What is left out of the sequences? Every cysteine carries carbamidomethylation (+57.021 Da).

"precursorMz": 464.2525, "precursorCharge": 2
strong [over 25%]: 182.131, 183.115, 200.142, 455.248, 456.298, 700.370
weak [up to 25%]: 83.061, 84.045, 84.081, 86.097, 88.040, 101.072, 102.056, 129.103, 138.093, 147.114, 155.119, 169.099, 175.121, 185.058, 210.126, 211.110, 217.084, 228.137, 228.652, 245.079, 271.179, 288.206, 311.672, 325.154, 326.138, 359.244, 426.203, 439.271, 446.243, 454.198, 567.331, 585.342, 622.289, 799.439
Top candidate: QVDEPALR
Confidence in the match: 0.99
Mods: none
Formula: C39H66N12O14
Calculated monoisotopic mass: 926.4821 Da
Matched intensity: 80%
Bond coverage: 7 of 7
From protein: 5-methyltetrahydropteroyltriglutamate--homocysteine methyltransferase (MET6, P05694)
Location: 610-617
Cleavage: one end was not made by the enzyme
Explained peaks:
84.045,E-H2O immonium
86.097,L/I immonium
88.040,D immonium
101.072,a1
102.056,E immonium
169.099,PA internal
175.121,y1
200.142,a2
210.126,b2-H2O
211.110,b2-NH3
217.084,DE-CO internal
228.137,b2
228.652,y4 2+
245.079,DE internal
271.179,y2-NH3
288.206,y2
325.154,b3-H2O
326.138,b3-NH3
359.244,y3
439.271,y4-NH3
454.198,b4-H2O
455.248,p-H2O 2+
456.298,y4
567.331,y5-H2O
585.342,y5
622.289,b6-H2O
700.370,y6
799.439,y7

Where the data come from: The biological source of the sample is Saccharomyces cerevisiae. Yeast OrthoRep populations carrying the Arabidopsis methionine synthases AtMS1 or AtMS2 were continuously evolved under rising selenomethionine in methionine-free medium. Label-free untargeted proteomics compared evolved with unevolved (starter) populations of each enzyme to assess target enzyme abundance and host methionine metabolic adaptation. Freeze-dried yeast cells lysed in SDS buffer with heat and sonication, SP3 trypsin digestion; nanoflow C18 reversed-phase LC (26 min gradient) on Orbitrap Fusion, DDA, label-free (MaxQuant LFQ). Conditions of this sample: method: nano C18 LC, Orbitrap Fusion DDA, label-free. Proteins were proteolysed with trypsin. The method of fragmentation was HCD.